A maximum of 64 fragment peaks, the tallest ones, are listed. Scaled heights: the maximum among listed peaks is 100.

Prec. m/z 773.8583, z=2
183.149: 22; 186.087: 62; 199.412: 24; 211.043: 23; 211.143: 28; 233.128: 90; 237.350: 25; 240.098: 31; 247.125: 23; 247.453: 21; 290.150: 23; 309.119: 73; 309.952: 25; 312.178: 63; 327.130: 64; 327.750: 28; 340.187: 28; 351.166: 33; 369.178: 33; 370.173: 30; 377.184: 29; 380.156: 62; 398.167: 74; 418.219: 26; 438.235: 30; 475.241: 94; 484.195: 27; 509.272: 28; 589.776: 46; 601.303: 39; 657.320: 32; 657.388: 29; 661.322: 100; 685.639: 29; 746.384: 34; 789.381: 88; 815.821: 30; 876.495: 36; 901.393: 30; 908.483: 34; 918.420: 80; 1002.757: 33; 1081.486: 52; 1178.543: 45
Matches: {"[-17.0265]-QLSGPYEQWYHR": "almost certain"}
Chemical formula: C72H95N19O20; Monoisotopic mass: 1545.7001 Da; Precursor mass error: +1.3 ppm; Share of listed intensity explained: 36%; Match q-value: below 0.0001; Source protein: Coenzyme Q-binding protein COQ10 START domain-containing protein (CT0933, Q8KDW1); Protein positions: 87-98; Taxon: Chlorobaculum tepidum; Measured neutral mass: 1545.702 Da
What each peak is:
y4: 661.322
y3: 475.241
y5: 789.381
y6: 918.420
y2: 312.178
y7: 1081.486
y8++: 589.776
y8: 1178.543
b4: 369.178
b4-H2O: 351.166
y6-NH3: 901.393

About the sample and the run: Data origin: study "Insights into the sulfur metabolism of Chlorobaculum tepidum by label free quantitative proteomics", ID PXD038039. The origin of the sample is Chlorobaculum tepidum TLS. The sample: material: whole cell lysate; time: 40 hours post incubation. For digestion, trypsin was used. Fragmentation technique: HCD.